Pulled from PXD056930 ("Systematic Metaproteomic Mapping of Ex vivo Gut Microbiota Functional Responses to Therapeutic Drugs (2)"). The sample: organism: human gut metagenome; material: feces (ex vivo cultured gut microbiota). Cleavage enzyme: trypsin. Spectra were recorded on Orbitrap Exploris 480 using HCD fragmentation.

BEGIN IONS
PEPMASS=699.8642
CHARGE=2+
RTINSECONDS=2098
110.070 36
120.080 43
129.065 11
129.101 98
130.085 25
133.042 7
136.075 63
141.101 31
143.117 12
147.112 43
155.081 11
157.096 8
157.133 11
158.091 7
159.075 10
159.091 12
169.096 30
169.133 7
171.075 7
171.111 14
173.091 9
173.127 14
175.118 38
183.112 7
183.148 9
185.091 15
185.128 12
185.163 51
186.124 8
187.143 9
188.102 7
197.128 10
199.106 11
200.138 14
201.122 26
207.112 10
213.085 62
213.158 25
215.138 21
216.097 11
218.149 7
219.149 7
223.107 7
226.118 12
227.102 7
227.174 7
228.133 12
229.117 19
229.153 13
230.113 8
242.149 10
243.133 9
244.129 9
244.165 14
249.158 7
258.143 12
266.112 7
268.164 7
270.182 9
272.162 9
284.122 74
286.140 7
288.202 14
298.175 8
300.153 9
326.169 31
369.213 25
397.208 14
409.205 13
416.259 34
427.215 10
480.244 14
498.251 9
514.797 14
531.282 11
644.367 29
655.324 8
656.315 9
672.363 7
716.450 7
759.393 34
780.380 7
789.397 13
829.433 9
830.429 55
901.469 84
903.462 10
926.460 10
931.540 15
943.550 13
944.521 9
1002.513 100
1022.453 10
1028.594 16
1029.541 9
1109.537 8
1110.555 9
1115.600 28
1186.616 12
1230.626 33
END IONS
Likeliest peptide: APDLTAADIDAAVR [99%]
Modifications: none; Formula: C59H99N17O22; Precursor error: -0.9 ppm; Matched intensity: 39%; Cleavages seen: 10 of 13; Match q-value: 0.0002; Precursor neutral mass: 1397.714 Da; Order not fixed by the main ion series: A1-P2, A11-V13
Peaks accounted for: 141.101 a2; 158.091 y1-NH3; 169.096 b2; 175.118 y1; 226.118 TAA-H2O internal; 242.149 AAV internal; 244.129 TAA internal; 266.112 b3-H2O; 284.122 b3; 300.153 ADI internal; 326.169 PDL internal; 369.213 a4; 397.208 b4; 416.259 y4; 427.215 PDLT internal; 480.244 b5-H2O; 498.251 b5; 531.282 y5; 644.367 y6; 759.393 y7; 830.429 y8; 901.469 y9; 1002.513 y10; 1115.600 y11; 1230.626 y12